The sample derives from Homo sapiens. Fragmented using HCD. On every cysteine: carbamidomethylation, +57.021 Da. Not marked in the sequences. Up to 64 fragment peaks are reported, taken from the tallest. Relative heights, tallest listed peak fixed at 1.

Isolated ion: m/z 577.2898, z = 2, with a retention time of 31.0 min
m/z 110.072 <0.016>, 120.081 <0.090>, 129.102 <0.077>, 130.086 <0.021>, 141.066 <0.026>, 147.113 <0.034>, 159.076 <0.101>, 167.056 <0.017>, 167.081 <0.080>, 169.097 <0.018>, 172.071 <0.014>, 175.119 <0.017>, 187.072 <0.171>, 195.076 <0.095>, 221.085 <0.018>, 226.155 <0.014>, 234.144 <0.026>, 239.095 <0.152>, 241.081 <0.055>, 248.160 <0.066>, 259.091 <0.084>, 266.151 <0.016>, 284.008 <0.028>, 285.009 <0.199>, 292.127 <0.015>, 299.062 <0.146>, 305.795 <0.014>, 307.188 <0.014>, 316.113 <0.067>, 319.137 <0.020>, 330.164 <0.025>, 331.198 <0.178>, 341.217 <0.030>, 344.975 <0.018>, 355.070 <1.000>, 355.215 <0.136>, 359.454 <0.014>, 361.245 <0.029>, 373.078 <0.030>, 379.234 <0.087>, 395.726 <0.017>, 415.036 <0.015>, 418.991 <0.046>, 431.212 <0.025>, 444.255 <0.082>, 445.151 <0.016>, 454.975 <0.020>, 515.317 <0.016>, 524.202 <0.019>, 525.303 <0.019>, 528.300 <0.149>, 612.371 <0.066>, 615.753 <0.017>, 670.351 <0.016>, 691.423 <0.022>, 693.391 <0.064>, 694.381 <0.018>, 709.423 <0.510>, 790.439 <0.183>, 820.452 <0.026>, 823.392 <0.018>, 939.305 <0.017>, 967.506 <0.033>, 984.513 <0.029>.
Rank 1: GEEEPPALPSK [99%]
Mods: none
Formula: C50H80N12O19
Precursor mass error: -1.1 ppm
Source protein: Interleukin-17 receptor D (IL17RD, Q8NFM7)
Taxon: Homo sapiens
What each peak is: 709.423 is y7 | 331.198 is y3 | 187.072 is b2 | 355.215 is y7^2 | 159.076 is a2 | 379.234 is internal PPAL | 129.102 is y1-H2O | 316.113 is b3 | 612.371 is y6 | 147.113 is y1 | 967.506 is y9 | 234.144 is y2 | 820.452 is y8-H2O | 130.086 is y1-NH3 | 524.202 is b5-H2O | 266.151 is internal PPA | 445.151 is b4 | 515.317 is y5